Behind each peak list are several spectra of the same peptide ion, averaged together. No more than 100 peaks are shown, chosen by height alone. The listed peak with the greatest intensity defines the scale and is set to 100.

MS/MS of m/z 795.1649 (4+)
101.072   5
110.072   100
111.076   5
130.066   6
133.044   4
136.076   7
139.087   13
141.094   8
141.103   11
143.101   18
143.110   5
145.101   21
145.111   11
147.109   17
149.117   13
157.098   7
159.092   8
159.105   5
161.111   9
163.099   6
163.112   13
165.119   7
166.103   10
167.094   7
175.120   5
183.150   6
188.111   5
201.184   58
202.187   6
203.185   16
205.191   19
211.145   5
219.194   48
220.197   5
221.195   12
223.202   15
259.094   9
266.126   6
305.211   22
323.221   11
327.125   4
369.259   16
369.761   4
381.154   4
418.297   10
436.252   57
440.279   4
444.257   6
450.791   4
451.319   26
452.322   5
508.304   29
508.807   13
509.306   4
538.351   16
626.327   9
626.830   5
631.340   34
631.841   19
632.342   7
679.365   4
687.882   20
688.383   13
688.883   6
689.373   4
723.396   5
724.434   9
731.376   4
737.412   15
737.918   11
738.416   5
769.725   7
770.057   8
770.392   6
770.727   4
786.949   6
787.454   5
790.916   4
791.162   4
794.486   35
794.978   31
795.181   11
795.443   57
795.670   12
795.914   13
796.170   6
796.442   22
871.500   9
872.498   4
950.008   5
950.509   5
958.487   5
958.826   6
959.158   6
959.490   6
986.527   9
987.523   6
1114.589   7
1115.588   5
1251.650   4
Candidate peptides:
1) [+304.2054]-K[+304.2054]YDMDLVVC[+57.0215]GHHQDFWSK[+304.2054] (99%)
Modifications: an iTRAQ 8-plex tag on the N-terminus, an iTRAQ 8-plex tag on K1, carbamidomethylation on C9 and an iTRAQ 8-plex tag on K18 | Formula: C122[13C]21H217N36[15N]3O38S2 | Bond coverage: 14 of 17 | Species: Escherichia coli
Peaks accounted for: imm(Q) = 101.07 | imm(H) = 110.07 | imm(H) M+1 = 111.08 | imm(C(cam)) = 133.04 | imm(Y) = 136.08 | imm(W) = 159.09 | internal-HQ = 266.13 | cleaved tag = 305.21 | b1^2 = 369.26 | b1^2 M+1 = 369.76 | internal-HQD = 381.15 | y4^2 = 436.25 | b2^2 = 450.79 | y1 = 451.32 | y1 M+1 = 452.32 | b3^2 = 508.30 | b3^2 M+1 = 508.81 | b3^2 M+2 = 509.31 | y2 = 538.35 | y7^2 = 626.33 | y7^2 M+1 = 626.83 | b5^2 = 631.34 | b5^2 M+1 = 631.84 | b5^2 M+2 = 632.34 | b6-NH3^2 = 679.37 | b6^2 = 687.88 | b6^2 M+1 = 688.38 | b6^2 M+2 = 688.88 | b6^2 M+3 = 689.37 | y3 = 724.43 | b13^3 = 731.38 | b7^2 = 737.41 | b7^2 M+1 = 737.92 | b7^2 M+2 = 738.42 | b14^3 = 769.73 | b14^3 M+1 = 770.06 | b14^3 M+2 = 770.39 | b14^3 M+3 = 770.73 | b8^2 = 786.95 | b8^2 M+1 = 787.45 | parent-NH3^4 = 790.92 | parent-NH3^4 M+1 = 791.16 | y4 = 871.50 | y4 M+1 = 872.50 | y5 = 986.53 | y5 M+1 = 987.52 | y6 = 1114.59 | y6 M+1 = 1115.59 | y7 = 1251.65

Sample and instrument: The sample was taken from Escherichia coli. MS2 fragmentation method: HCD.